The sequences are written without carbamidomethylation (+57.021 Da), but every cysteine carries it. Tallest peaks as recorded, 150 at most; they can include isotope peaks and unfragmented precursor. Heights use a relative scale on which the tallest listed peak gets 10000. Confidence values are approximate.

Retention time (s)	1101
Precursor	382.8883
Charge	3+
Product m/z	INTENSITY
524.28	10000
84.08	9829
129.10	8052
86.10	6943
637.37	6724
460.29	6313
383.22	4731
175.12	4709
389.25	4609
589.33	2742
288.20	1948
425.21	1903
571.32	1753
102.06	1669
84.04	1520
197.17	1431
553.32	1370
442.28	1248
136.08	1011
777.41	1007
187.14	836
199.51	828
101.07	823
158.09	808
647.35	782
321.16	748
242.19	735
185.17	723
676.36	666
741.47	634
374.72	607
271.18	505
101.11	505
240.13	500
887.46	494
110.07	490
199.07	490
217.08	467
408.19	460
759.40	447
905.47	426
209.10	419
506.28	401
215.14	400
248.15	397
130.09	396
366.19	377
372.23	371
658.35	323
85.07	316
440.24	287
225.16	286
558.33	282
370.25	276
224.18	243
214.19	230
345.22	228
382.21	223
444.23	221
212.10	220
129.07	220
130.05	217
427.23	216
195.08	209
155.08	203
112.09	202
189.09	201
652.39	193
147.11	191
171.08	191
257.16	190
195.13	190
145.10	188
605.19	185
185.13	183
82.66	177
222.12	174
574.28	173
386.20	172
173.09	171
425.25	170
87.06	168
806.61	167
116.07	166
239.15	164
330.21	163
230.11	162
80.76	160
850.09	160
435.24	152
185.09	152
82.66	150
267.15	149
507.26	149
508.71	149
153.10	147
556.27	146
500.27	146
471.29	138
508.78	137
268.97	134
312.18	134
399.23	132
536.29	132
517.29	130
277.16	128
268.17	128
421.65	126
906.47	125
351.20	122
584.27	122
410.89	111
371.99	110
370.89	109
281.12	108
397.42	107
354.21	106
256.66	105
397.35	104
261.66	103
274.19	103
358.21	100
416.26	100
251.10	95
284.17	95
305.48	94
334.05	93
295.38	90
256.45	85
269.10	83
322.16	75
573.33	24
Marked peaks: 175.12 = y1 +R | 288.20 = y2 +I | 389.25 = y3 +T | 195.13 = y3++ | 460.29 = y4 +A | 589.33 = y5 +E | 676.36 = y6 +S | 777.41 = y7 +T | 905.47 = y8 +Q | 517.29 = y9++ +K | 242.19 = b2 +LK | 370.25 = b3 +Q | 471.29 = b4 +T | 558.33 = b5 +S | 158.09 = y1-NH3 | 271.18 = y2-NH3 | 372.23 = y3-NH3 | 442.28 = y4-H2O | 571.32 = y5-H2O | 658.35 = y6-H2O | 759.40 = y7-H2O | 887.46 = y8-H2O | 444.23 = y8-H2O++ | 224.18 = b2-H2O | 225.16 = b2-NH3 | 214.19 = a2 | 358.21 = KQT internal | 84.04 = immonium E-H2O | 84.08 = immonium K-NH3 | 86.10 = immonium L/I | 101.07 = immonium Q | 101.11 = immonium K | 102.06 = immonium E | 112.09 = immonium R-NH3 | 906.47 = y8 iso1
Potential peptides:
1) LKQTSEATIR	99%
Modifications: none
Chemical formula: C48H87N15O17
Calculated mass: 1145.6404 Da
Precursor error: +2.3 ppm
Explained intensity: 49%
Source protein: Uncharacterized protein (FUT82_11700, A0A0B7GUJ0)
Order taken from the database: none

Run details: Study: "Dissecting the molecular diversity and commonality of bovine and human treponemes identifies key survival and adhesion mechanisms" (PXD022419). Protein digestion was performed with trypsin. Mass spectrometer used: Q Exactive.